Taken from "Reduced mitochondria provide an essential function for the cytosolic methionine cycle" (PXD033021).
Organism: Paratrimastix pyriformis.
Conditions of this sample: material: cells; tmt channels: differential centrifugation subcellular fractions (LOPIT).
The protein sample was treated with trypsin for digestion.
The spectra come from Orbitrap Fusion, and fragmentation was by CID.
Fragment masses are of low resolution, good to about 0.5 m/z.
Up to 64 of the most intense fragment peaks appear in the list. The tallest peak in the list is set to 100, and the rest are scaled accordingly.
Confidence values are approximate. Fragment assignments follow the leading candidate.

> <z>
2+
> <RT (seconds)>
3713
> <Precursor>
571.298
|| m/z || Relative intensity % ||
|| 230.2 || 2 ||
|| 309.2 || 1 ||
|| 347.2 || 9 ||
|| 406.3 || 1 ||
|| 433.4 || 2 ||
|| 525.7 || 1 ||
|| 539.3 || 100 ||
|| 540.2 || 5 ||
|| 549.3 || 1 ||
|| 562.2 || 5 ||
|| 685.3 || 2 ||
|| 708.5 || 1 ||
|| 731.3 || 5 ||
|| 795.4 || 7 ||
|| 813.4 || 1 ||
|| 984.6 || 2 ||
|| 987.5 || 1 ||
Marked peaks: 347.2: y3 +TAR, 795.4: b5, 406.3: a2, 562.2: precursor-H2O++
Top candidate: [TMT6plex]-GFM[Oxidation]VDTAR (0.90)
Chemical formula: C46[13C]4H81N12[15N]O15S; Theoretical neutral mass: 1140.5800 Da; Cleavages seen: 1 of 7; Source protein: beta-N-acetylhexosaminidase (PAPYR_883, A0ABQ8UT37); Neutral mass: 1140.581 Da; Order taken from the database: G1-D5, T6-R8